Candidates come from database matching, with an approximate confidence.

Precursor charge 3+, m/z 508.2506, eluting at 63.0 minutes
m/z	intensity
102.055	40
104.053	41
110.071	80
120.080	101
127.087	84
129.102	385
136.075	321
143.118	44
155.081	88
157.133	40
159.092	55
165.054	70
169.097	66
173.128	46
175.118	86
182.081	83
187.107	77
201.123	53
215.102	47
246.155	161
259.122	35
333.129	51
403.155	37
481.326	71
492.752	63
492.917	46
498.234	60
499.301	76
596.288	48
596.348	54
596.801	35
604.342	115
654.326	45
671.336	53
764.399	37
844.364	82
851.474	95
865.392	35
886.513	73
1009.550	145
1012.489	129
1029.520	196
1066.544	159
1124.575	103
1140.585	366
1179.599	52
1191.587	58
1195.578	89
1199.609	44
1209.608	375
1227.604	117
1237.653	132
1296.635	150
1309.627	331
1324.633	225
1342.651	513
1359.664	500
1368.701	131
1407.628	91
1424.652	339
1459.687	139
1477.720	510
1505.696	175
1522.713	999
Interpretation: PREDRATWKSNY
Match probability: 0.99
Lower-ranked matches: nothing close
PTMs: none
Formula: C66H99N21O21
Error: -1.6 ppm
Intensity explained: 20%
Bonds covered: 6 of 11
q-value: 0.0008
From protein: Large ribosomal subunit protein uL10 (Rplp0, P14869)
Neutral mass: 1521.730 Da
Fragment annotation: 1209.608 b10-H2O, 1140.585 b9, 136.075 Y immonium, 1324.633 b11-NH3, 1012.489 b8, 1227.604 b10, 182.081 y1, 498.234 b4, 159.092 W immonium, 671.336 b11++, 654.326 b5, 102.055 E immonium

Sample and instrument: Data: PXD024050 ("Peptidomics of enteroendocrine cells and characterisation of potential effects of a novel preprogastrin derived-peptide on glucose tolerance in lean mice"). The analysed material came from Mus musculus. Digestion enzyme: none used. The spectra were recorded on Q Exactive.